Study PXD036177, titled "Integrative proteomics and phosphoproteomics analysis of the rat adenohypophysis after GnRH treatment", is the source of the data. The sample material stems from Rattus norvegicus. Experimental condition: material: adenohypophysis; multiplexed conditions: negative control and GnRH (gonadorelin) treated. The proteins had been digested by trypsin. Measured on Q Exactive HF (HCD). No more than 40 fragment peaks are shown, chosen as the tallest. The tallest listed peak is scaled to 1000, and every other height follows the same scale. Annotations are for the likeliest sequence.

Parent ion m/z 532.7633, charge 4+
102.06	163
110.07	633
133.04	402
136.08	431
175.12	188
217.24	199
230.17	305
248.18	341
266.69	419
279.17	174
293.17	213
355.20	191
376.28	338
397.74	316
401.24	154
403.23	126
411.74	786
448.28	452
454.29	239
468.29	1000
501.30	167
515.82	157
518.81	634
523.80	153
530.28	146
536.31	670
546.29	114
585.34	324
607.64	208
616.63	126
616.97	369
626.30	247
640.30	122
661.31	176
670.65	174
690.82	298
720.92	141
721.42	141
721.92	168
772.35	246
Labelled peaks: 102.06 -> Imm-E, 110.07 -> Imm-H, 133.04 -> Imm-C(cam), 136.08 -> Imm-Y, 175.12 -> y1, 230.17 -> tag ion, 266.69 -> y2²⁺, 293.17 -> b3²⁺, 448.28 -> b2, 546.29 -> y7²⁺, 585.34 -> b3, 626.30 -> y8²⁺, 690.82 -> y9²⁺, 772.35 -> y10²⁺
Top candidate: [+229.1629]-AFHYEC[+57.0215]NNESDK[+229.1629]R
Conf.: 0.99
Not ruled out: -
Modified residues: a TMT 6/10/11-plex tag on the N-terminus, carbamidomethylation on C6 and a TMT 6/10/11-plex tag on K12
Calculated monoisotopic mass: 2127.0209 Da
Explained intensity: 37%
Backbone bonds with an ion: 7 of 12
Protein: Rho GTPase activating protein 45 (Arhgap45, A0ABK0L8V3)
Residues the ladder does not order: A1-F2, N7-D11